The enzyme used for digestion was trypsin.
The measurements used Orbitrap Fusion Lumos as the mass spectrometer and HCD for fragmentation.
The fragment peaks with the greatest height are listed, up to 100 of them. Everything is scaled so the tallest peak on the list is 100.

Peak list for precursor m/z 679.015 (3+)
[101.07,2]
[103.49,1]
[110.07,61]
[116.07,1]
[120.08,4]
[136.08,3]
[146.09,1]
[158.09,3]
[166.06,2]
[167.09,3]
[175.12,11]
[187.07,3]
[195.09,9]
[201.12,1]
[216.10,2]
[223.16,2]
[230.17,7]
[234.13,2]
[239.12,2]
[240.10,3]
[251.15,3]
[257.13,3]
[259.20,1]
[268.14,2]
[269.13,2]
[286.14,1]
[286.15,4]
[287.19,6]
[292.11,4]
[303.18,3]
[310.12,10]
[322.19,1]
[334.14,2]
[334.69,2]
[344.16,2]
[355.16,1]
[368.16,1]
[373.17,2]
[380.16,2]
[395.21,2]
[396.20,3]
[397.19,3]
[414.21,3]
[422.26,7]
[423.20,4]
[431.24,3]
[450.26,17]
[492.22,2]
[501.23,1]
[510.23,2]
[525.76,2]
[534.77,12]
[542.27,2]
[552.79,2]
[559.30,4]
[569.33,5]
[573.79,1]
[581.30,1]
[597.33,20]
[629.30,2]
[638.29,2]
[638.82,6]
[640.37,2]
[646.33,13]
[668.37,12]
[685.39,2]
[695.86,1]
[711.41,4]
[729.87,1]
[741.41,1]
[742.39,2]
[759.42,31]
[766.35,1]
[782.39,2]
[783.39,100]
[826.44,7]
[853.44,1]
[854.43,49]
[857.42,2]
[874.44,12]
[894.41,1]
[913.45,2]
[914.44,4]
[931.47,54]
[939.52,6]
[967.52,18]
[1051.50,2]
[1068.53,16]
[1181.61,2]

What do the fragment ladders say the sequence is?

The precursor ion (m/z 679.015, charge 3+) has a neutral mass of 2034.023 Da.

Reading the y ions from the C-terminus, with water plus a proton (19.018) as the start:
y1 175.12: +156.10 = R
y2 303.18: +128.06 = Q
y3 431.24: +128.06 = Q
y4 559.30: +128.06 = Q
y5 646.33: +87.03 = S
y6 759.42: +113.09 = L/I
y7 874.44: +115.02 = D
y8 931.47: +57.03 = G
y9 1068.53: +137.06 = H
y10 1181.61: +113.08 = L/I
Gap from the last y ion to MH+: 853.42 = an open gap

b ladder from the N-terminus, baseline proton = 1.007:
b1 287.19: +286.18 = G with the terminal +229.16
b2 450.26: +163.07 = Y
b3 597.33: +147.07 = F
b4 668.37: +71.04 = A
b5 783.39: +115.02 = D
b6 854.43: +71.04 = A
b7 967.52: +113.09 = L/I

The peptide comes out as [TMT6plex]-GYFADALHGDLSQQQR, calculated mass 2034.012 Da. The masses do not tell L from I, so that choice is not read from the ladders.

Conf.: secure
Interpreted peaks:
  101.07 imm. Q
  110.07 imm. H
  120.08 imm. F
  136.08 imm. Y
  158.09 y1-NH3
  167.09 int. HG-CO
  175.12 y1
  187.07 int. AD
  195.09 int. HG
  201.12 int. LS
  216.10 int. SQ
  223.16 int. LH-CO
  230.17 tag ion
  251.15 int. LH
  257.13 int. QQ
  259.20 a1
  286.14 int. GDL
  286.15 y2-NH3
  287.19 b1
  303.18 y2
  310.12 int. HGD
  322.19 int. ALH
  334.14 int. FAD
  344.16 int. SQQ
  373.17 int. GDLS
  414.21 y3-NH3
  422.26 a2
  423.20 int. LHGD
  431.24 y3
  450.26 b2
  525.76 y9-H2O++
  534.77 y9++
  542.27 y4-NH3
  552.79 b8++
  559.30 y4
  569.33 a3
  581.30 b9++
  597.33 b3
  629.30 y5-NH3
  638.82 b10++
  640.37 a4
  646.33 y5
  668.37 b4
  729.87 b12-H2O++
  741.41 y6-H2O
  742.39 y6-NH3
  759.42 y6
  783.39 b5
  826.44 a6
  854.43 b6
  857.42 y7-NH3
  874.44 y7
  913.45 y8-H2O
  914.44 y8-NH3
  931.47 y8
  939.52 a7
  967.52 b7
  1051.50 y9-NH3
  1068.53 y9
  1181.61 y10